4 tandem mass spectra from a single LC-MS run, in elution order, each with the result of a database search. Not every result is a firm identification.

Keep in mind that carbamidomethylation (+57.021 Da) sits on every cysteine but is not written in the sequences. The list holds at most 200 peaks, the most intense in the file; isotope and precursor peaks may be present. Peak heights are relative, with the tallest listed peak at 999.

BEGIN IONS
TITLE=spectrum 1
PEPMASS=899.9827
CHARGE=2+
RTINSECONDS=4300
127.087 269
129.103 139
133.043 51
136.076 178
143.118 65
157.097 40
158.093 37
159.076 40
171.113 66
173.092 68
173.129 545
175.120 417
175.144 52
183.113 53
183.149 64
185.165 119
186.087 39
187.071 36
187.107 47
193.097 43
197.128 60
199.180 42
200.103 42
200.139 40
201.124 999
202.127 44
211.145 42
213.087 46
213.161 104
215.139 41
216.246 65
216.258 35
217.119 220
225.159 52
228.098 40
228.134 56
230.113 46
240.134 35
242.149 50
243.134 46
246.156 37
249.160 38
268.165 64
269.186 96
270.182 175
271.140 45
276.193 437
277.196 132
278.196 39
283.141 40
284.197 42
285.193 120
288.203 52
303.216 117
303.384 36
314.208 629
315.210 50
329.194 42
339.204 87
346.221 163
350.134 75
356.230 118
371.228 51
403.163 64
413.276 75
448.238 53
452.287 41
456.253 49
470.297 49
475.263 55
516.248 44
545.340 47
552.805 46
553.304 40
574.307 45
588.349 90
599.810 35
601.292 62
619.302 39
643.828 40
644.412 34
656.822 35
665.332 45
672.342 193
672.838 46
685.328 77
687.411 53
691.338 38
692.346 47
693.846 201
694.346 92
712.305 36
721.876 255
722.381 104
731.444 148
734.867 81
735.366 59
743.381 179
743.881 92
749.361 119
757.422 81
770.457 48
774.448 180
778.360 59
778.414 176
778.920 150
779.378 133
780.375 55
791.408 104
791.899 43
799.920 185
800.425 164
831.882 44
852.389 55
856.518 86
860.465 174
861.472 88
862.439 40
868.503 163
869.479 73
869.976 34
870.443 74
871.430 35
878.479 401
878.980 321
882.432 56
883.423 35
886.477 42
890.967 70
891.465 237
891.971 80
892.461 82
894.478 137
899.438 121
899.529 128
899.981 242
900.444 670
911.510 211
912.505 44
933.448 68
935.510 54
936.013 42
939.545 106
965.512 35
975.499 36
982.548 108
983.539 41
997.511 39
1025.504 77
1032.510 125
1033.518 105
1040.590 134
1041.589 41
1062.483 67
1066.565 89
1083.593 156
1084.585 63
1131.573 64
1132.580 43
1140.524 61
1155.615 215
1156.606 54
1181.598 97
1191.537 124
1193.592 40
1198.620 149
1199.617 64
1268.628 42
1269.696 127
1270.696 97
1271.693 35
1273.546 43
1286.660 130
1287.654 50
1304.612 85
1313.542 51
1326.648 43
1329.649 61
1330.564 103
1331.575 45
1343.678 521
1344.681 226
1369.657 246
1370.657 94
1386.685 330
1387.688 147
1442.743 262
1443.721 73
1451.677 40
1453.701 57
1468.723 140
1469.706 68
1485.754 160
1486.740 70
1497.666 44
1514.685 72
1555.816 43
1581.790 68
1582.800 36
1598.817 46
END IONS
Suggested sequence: TVIVGMDTAHSVLEK[+43.0058]R (confidence 90%)
Modifications: carbamylation on K15 | Calculated mass: 1797.9407 Da
Peak annotations: VG-28 internal 129.103 | VG internal 157.097 | y1-17 158.093 | TA internal 173.092 | a2 173.129 | y1 175.120 | b2-18 183.113 | VI-28 internal 185.165 | SV internal 187.107 | b2 201.124 | b2 13C 202.127 | VI internal 213.161 | LE-28 internal 215.139 | LE internal 243.134 | IVG internal 270.182 | b3 314.208 | b3 13C 315.210 | y2-17 329.194 | y2 346.221 | VGMD internal 403.163 | b4 413.276 | b5-18 452.287 | b5 470.297 | y3 475.263 | y4 588.349 | y10(2+) 599.810 | y11-17(2+) 656.822 | y11(2+) 665.332 | y12-17(2+) 685.328 | y5 687.411 | y12(2+) 693.846 | y12(2+) 13C 694.346 | y13-17(2+) 734.867 | y13-17(2+) 13C 735.366 | y13(2+) 743.381 | y13(2+) 13C 743.881 | y6-17 757.422 | y6 774.448 | y14-17(2+) 791.408 | y14(2+) 799.920 | y14(2+) 13C 800.425 | b9-18 870.443 | p-18(2+) 890.967 | p-17(2+) 891.465 | p-17(2+) 13C 891.971 | y7-17 894.478 | p(2+) 899.981 | y7 911.510 | y8-17 965.512 | y8 982.548 | a10 997.511 | b10 1025.504 | y9-17 1066.565 | y9 1083.593 | y10-17 1181.598 | b12-18 1193.592 | y10 1198.620 | y10 13C 1199.617 | y11 1329.649 | y12-17 1369.657 | y12-17 13C 1370.657 | y12 1386.685 | y12 13C 1387.688 | y13-17 1468.723 | y13 1485.754

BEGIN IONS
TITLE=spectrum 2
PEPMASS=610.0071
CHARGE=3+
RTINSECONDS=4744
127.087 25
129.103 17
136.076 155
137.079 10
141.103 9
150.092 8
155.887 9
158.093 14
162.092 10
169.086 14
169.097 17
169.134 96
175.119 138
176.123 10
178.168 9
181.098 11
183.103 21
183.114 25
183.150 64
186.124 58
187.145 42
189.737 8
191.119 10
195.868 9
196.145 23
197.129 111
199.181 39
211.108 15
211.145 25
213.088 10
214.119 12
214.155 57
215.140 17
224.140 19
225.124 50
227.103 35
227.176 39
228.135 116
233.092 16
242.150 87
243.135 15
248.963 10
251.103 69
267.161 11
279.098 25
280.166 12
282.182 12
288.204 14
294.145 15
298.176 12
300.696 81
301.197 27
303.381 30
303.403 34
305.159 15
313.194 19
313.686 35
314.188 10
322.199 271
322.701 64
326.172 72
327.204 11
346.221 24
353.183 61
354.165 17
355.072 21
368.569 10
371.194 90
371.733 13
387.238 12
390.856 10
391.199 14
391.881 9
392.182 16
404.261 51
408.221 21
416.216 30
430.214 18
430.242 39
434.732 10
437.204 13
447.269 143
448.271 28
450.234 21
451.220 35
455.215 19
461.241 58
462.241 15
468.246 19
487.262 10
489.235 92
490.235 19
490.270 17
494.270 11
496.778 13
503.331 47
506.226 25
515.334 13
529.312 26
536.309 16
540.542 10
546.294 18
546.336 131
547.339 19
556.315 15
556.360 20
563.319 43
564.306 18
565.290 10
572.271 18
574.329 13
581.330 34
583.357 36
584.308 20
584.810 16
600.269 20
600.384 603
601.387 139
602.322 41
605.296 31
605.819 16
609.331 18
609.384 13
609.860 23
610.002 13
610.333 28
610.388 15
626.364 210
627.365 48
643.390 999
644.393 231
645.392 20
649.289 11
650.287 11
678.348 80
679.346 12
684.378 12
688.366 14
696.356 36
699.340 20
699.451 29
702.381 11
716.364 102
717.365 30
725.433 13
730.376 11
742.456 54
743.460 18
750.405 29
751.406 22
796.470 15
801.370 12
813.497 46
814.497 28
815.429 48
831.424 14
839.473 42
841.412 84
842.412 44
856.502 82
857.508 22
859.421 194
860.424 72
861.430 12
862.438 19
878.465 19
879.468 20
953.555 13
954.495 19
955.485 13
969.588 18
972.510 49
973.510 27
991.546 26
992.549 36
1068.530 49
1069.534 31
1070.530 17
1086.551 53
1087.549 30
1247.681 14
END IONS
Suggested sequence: QLEPLDYLNVPVTK[+43.0058]R (confidence 90%)
Modifications: carbamylation on K14 | Calculated mass: 1826.9890 Da
Peak annotations: imm(Y) 136.076 | imm(Y) 13C 137.079 | y1-17 158.093 | VP-28 internal 169.134 | y1 175.119 | y1 13C 176.123 | PL-28 internal 183.150 | NV-28 internal 186.124 | VP internal 197.129 | PL internal 211.145 | NV internal 214.119 | a2 214.155 | LE-28 internal 215.140 | y3(2+) 224.140 | b2-17 225.124 | EP internal 227.103 | LN internal 228.135 | b2 242.150 | LE internal 243.135 | DY-28 internal 251.103 | DY internal 279.098 | PVT-18 internal 280.166 | PVT internal 298.176 | y5-18(2+) 313.194 | y5-17(2+) 313.686 | y5-17(2+) 13C 314.188 | y5(2+) 322.199 | y5(2+) 13C 322.701 | PLD internal 326.172 | LNV internal 327.204 | y2 346.221 | b3-18 353.183 | b3-17 354.165 | b3 371.194 | y6(2+) 371.733 | YLN internal 391.199 | LDY internal 392.182 | y3-17 430.242 | y3 447.269 | y3 13C 448.271 | b4-18 450.234 | b4-17 451.220 | EPLD internal 455.215 | b4 468.246 | PLDY internal 489.235 | PLDY internal 13C 490.235 | YLNV internal 490.270 | DYLN internal 506.226 | y4-17 529.312 | y4 546.336 | y4 13C 547.339 | b5-18 563.319 | b5-17 564.306 | b5 581.330 | PLDYL internal 602.322 | p(3+) 610.002 | y5-17 626.364 | y5-17 13C 627.365 | y5 643.390 | y5 13C 644.393 | y5 13C2 645.392 | b6-18 678.348 | b6-18 13C 679.346 | b6 696.356 | PLDYLN internal 716.364 | PLDYLN internal 13C 717.365 | y6-17 725.433 | y6 742.456 | y6 13C 743.460 | a7 831.424 | y7-17 839.473 | b7-18 841.412 | b7-18 13C 842.412 | y7 856.502 | y7 13C 857.508 | b7 859.421 | b7 13C 860.424 | b7 13C2 861.430 | b8-18 954.495 | b8-17 955.485 | y8 969.588 | b8 972.510 | b8 13C 973.510 | b9-18 1068.530 | b9-18 13C 1069.534 | b9-18 13C2 1070.530 | b9 1086.551 | b9 13C 1087.549 | y10 1247.681

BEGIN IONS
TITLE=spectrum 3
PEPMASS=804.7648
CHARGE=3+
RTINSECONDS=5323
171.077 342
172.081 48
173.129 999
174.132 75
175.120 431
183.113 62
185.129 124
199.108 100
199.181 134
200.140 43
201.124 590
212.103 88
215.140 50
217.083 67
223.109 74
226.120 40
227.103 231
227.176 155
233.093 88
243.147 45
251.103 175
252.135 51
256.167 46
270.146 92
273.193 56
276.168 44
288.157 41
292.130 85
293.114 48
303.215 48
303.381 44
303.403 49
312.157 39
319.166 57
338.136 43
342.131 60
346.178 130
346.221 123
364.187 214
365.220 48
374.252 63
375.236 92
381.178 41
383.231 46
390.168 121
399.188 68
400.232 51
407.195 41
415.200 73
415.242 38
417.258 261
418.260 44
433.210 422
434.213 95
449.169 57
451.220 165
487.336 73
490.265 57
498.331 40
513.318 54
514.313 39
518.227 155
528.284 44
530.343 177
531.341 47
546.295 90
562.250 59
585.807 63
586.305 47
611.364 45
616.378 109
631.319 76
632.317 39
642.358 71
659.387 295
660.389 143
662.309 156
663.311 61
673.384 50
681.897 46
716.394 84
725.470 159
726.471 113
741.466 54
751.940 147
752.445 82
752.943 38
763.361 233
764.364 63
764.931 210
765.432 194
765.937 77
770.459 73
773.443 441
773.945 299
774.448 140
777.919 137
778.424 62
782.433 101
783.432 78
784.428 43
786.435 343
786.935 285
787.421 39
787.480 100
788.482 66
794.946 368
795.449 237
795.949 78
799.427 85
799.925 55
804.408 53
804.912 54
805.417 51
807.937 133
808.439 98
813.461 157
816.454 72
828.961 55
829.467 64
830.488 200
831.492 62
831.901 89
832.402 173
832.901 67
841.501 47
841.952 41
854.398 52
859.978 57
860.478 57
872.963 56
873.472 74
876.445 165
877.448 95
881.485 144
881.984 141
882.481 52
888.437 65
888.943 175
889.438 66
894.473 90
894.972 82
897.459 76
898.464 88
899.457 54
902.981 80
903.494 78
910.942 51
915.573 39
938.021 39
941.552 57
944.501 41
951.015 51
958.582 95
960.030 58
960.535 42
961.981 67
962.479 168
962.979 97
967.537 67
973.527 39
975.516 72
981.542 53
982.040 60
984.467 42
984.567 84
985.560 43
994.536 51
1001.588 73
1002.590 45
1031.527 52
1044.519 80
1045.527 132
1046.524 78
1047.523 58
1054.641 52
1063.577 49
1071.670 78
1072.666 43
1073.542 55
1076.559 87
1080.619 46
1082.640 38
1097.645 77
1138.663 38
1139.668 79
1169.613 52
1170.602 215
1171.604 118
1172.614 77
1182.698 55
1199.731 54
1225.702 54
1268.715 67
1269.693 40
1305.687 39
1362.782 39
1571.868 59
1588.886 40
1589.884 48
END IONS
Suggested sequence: ILTGISSQISNGYTVLTGDDSIR selected as M+2 (confidence 80%) / ILTGISSQISN[+0.9840]GYTVLTGDDSIR selected as M+1 (confidence 10%)
A deamidated peptide is hard to tell from a heavier isotope of the unmodified one.
Peak annotations for the leading candidate: y1 175.120 | a2 199.181 | b2 227.176 | y3 375.236 | y4 490.265 | b5 498.331 | y6 662.309 | y6 13C 663.311 | y7 763.361 | y7 13C 764.364 | y8 876.445 | y8 13C 877.448 | y9 975.516 | y10 1076.559

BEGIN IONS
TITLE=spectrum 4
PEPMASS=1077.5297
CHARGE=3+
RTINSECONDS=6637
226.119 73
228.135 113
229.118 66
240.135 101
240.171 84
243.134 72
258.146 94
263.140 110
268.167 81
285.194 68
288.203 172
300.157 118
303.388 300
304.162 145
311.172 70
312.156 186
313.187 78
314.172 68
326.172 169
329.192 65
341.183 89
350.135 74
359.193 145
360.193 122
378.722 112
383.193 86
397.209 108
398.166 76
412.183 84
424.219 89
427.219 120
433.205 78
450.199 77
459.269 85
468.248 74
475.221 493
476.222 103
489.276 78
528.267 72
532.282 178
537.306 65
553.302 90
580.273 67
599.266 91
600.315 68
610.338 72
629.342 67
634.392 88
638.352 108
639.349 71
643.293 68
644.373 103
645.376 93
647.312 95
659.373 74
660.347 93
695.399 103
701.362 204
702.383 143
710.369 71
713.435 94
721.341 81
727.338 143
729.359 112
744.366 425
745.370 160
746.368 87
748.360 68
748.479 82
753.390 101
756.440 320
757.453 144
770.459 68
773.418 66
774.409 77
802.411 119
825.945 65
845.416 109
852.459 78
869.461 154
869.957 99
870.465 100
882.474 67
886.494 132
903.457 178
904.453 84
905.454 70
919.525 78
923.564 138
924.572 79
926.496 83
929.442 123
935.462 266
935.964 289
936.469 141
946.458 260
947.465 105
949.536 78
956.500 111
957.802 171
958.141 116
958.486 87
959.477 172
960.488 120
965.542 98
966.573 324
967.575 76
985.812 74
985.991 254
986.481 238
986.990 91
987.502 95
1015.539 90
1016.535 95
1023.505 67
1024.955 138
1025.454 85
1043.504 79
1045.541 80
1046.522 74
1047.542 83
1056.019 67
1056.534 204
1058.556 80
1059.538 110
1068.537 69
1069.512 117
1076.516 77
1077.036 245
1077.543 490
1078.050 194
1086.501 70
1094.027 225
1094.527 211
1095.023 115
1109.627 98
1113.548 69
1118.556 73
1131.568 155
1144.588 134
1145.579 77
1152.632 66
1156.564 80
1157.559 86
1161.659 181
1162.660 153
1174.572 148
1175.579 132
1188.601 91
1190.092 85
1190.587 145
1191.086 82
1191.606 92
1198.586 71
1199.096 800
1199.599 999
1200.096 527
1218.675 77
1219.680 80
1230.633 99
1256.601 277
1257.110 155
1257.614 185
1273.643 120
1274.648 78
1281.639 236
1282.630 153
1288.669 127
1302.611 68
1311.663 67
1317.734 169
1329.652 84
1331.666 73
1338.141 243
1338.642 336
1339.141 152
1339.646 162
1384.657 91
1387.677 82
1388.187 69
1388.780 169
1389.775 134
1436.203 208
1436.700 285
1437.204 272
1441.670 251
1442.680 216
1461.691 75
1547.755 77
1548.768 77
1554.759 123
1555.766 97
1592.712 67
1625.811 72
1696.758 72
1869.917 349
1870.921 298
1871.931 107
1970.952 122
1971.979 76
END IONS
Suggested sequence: ISGTPVYDPITN[+0.9840]TPFAICHEEEILNELR selected as M+1 (confidence 90%)
Modifications: deamidation on N12 | Calculated mass: 3228.5649 Da
Peak annotations: b3-18 240.135 | b3 258.146 | y2 288.203 | y5-17(2+) 314.172 | DPI internal 326.172 | b4-18 341.183 | b4 359.193 | PVY internal 360.193 | DPIT internal 427.219 | PVYD internal 475.221 | PVYD internal 13C 476.222 | PITN[+0.9840]T internal 528.267 | b6-18 537.306 | y5 644.373 | y5 13C 645.376 | y11(2+) 721.341 | y7-17 869.461 | y7-17 13C 870.465 | y7 886.494 | y15(2+) 935.462 | y15(2+) 13C 935.964 | y15(2+) 13C2 936.469 | y16(2+) 985.991 | y8 1015.539 | y8 13C 1016.535 | b19(2+) 1043.504 | y18(2+) 1094.027 | y18(2+) 13C 1094.527 | y18(2+) 13C2 1095.023 | b11 1144.588 | y20-18(2+) 1190.092 | y20-17(2+) 1190.587 | y20-17(2+) 13C 1191.086 | y20(2+) 1199.096 | y20(2+) 13C 1199.599 | y20(2+) 13C2 1200.096 | y21(2+) 1256.601 | y21(2+) 13C 1257.110 | y21(2+) 13C2 1257.614 | y10 1281.639 | y22(2+) 1338.141 | y22(2+) 13C 1338.642 | y22(2+) 13C2 1339.141 | y22(2+) 13C3 1339.646 | y23(2+) 1387.677 | y23(2+) 13C 1388.187 | y24(2+) 1436.203 | y24(2+) 13C 1436.700 | y24(2+) 13C2 1437.204 | y11 1441.670 | y11 13C 1442.680 | y12 1554.759 | y12 13C 1555.766 | y13 1625.811 | y15 1869.917 | y15 13C 1870.921 | y15 13C2 1871.931 | y16 1970.952

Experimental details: Sample: Methanococcus maripaludis. The study asks which genes and proteins of the methanogenic archaeon Methanococcus maripaludis respond to selenium supply. Five replicate cultures grown with selenite (culture 0) were serially passaged eight times in selenium-free medium (cultures 1 to 8), and the proteome and transcriptome of selenium-adequate and selenium-depleted cells were compared. Selenium sources and putative transporter mutants were further tested with a reporter strain. Cell pellets lysed in urea/thiourea, reduced with DTT, alkylated with iodoacetamide, trypsin digested, ZipTip C18 desalted; nanoLC on Acclaim PepMap C18 with label-free DDA on a Q Exactive HF via NanoMate. Sample details: strain: JJ (DSM 2067); genome: CP026606; material: cells; medium: McSe medium. Enzyme used for proteolysis: trypsin. MS/MS fragmentation: HCD.